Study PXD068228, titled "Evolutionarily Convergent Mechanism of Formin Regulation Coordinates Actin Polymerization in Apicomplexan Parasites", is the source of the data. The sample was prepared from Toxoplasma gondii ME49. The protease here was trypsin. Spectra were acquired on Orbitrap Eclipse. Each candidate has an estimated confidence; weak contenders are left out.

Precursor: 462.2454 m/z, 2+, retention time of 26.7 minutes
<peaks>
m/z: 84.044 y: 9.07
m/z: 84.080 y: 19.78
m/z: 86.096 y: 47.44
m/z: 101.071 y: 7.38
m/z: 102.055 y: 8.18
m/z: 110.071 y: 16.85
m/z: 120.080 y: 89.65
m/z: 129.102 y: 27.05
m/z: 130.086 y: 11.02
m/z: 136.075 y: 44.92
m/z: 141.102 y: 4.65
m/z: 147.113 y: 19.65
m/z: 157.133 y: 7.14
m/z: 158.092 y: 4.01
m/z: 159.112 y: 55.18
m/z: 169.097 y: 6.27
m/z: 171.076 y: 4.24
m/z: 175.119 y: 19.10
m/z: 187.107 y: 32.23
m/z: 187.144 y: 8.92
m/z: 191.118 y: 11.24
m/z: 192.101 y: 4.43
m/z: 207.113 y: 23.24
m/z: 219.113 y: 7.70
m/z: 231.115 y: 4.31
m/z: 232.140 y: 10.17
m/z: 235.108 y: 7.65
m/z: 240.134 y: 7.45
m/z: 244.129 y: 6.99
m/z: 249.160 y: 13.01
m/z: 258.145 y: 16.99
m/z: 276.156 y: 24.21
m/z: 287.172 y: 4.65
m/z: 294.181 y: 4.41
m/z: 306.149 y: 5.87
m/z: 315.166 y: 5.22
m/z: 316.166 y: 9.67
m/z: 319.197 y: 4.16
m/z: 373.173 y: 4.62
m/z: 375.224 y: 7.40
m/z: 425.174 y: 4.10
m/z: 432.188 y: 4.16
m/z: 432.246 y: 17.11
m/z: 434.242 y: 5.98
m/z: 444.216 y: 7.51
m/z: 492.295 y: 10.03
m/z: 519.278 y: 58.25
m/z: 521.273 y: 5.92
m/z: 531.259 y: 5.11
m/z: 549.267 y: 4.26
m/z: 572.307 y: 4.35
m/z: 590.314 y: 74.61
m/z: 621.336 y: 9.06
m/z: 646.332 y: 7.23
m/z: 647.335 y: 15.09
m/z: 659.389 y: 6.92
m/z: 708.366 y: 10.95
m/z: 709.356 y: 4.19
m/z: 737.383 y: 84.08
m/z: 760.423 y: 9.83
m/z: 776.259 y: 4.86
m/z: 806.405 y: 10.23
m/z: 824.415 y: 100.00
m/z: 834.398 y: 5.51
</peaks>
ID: VSFASGVEK, 99%
Mods: none
Theoretical neutral mass: 922.4760 Da
Share of listed intensity explained: 70%
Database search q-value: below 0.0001
Protein match: Oxidoreductase, 2OG-Fe(II) oxygenase family protein (TGME49_290920, S8G8I7)
Taxon: Toxoplasma gondii
Residues whose order the peaks leave open: none
Assigned peaks:
mz,ion
147.11,y1
276.16,y2
375.22,y3
432.25,y4
519.28,y5
590.31,y6
737.38,y7
824.42,y8
187.11,b2
549.27,b6
129.10,y1-H2O
130.09,y1-NH3
258.15,y2-H2O
572.31,y6-H2O
806.41,y8-H2O
169.10,b2-H2O
316.17,b3-H2O
531.26,b6-H2O
159.11,a2
521.27,a6
191.12,internal-FA-CO
207.11,internal-SF-CO
219.11,internal-FA
235.11,internal-SF
244.13,internal-SGV
315.17,internal-ASGV
373.17,internal-SGVE
84.04,imm E-H2O
84.08,imm K-NH3
102.06,imm E
120.08,imm F